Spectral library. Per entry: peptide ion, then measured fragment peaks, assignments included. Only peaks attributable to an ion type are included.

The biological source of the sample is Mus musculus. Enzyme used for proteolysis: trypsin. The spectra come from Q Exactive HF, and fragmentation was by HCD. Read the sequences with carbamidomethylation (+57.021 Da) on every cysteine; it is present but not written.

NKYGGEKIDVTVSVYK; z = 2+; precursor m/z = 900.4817
129.102 94 y1-H2O
130.087 13 y1-NH3
136.076 19 immonium Y
147.113 28 y1
226.118 35 b2-NH3
243.146 37 b2
292.167 15 y2-H2O
310.177 100 y2
388.198 10 b3-H2O
389.184 10 b3-NH3
406.209 48 b3
409.247 21 y3
463.234 11 b4
496.274 47 y4
649.299 16 b6
687.358 17 b13-H2O 2+
696.389 24 y6
777.394 16 b7
779.412 34 y14 2+
795.467 22 y7
891.481 16 prec-H2O 2+
891.956 36 prec-NH3 2+
892.472 56 y8-H2O
910.497 25 y8
1005.514 17 b9
1023.585 22 y9
1104.578 23 b10
1151.672 21 y10
1205.607 11 b11
1287.666 11 b12-NH3
1304.702 27 b12
1337.739 15 y12
1391.722 19 b13
1394.749 60 y13
1490.802 33 b14
1557.811 44 y14
Assignment confidence: very high, 99%

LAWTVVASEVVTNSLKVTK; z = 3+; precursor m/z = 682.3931
143.117 7 VA-CO internal
147.112 16 y1
157.134 21 a2
159.091 100 immonium W
171.112 7 VA internal
171.149 7 VV-CO internal
173.129 20 TV-CO internal
183.112 7 TV-H2O internal
185.129 22 b2
189.086 7 SE-CO internal
199.143 7 VV internal
201.123 26 TV internal
217.081 13 SE internal
229.119 7 EV internal
248.160 12 y2
288.134 9 WT internal
316.151 7 SEV internal
347.231 8 y3
371.202 7 b3
387.189 12 VASE internal
454.245 8 b4-H2O
475.322 9 y4
609.352 7 y11 2+
652.874 16 y12 2+
675.439 7 y6
688.387 17 y13 2+
737.924 21 y14 2+
787.456 17 y15 2+
789.475 12 y7
837.981 20 y16 2+
890.535 55 y8
922.508 8 y17-NH3 2+
931.014 14 y17 2+
939.481 6 b9-H2O
972.567 11 y9-NH3
989.601 44 y9
1088.674 28 y10
1199.694 7 y11-H2O
1217.697 13 y11
1304.742 29 y12
1375.781 32 y13
Assignment confidence: very high, 99%

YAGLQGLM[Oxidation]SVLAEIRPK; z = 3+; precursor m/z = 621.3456
129.066 10 AG internal
129.102 41 y1-H2O
130.086 9 y1-NH3
136.076 100 immonium Y
143.118 18 GL-CO internal
147.113 12 y1
157.134 7 LA-CO internal
171.113 9 GL internal
173.092 5 AE-CO internal
185.128 8 LA internal
185.164 22 VL-CO internal
201.088 5 AE internal
207.113 74 a2
213.160 9 VL internal
214.154 8 LQ-CO internal
235.107 36 b2
242.150 16 LQ internal
244.165 12 y2
292.129 33 b3
299.169 7 GLQ internal
356.193 6 GLQG internal
400.266 14 y3
470.271 6 AEIR internal
513.351 29 y4
533.272 8 b5
633.379 8 y12-CH4SO 2+
642.399 29 y5
665.385 15 y12 2+
697.409 6 y13-CH4SO 2+
703.371 7 b7
713.431 65 y6
720.409 8 y13-H2O 2+
720.897 12 y13-NH3 2+
729.408 9 y13 2+
782.465 7 y15-CH4SO 2+
814.458 14 y15 2+
826.516 78 y7
849.975 8 y16 2+
919.437 8 b9-H2O
925.584 11 y8
1012.620 32 y9
1095.655 15 y10-CH4SO
1159.647 13 y10
1265.749 7 y12-CH4SO
1329.749 10 y12
Assignment confidence: very high, 99%